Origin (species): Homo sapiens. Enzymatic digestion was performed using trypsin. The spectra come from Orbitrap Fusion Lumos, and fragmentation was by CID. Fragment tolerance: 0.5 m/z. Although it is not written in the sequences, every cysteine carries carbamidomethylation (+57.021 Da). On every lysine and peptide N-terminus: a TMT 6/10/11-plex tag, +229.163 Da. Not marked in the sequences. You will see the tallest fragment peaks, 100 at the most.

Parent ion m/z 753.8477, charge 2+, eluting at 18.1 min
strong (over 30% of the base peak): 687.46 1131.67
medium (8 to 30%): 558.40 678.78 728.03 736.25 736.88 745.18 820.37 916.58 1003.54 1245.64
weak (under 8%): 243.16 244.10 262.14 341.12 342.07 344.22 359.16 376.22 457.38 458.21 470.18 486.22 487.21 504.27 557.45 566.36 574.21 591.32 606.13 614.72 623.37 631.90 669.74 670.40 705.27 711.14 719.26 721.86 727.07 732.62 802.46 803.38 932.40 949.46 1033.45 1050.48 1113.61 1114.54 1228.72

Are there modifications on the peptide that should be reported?
No modification to report.

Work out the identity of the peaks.
y2 +QD at 262.14; y3 +N at 376.22; y4 +Q at 504.27; y5 +S at 591.32; y6 +N at 705.27; y7 +D at 820.37; y8 +E at 949.46; y9 +T at 1050.48; b1 +N at 344.22; b2 +L at 457.38; b3 +T at 558.40; b4 +E at 687.46; b6 +DN at 916.58; b7 +S at 1003.54; b8 +Q at 1131.67; b9 +N at 1245.64; y2-H2O at 244.10; y3-NH3 at 359.16; y5-NH3 at 574.21; y8-NH3 at 932.40; b4-NH3 at 670.40; b8-H2O at 1113.61; b8-NH3 at 1114.54; b9-NH3 at 1228.72; prec-H2O^2+ at 745.18; b2 M+1 at 458.21

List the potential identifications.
{"NLTEDNSQNQD": 0.99}

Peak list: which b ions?
b1, b2, b3, b4, b6, b7, b8 and b9.

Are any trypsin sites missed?
No missed sites.

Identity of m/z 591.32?
m/z: 591.32 | Ion: y5 | Description: the last 5 residues (SQNQD), charge 1+

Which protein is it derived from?
Ataxin-10 (ATXN10, Q9UBB4), residues 424 to 434.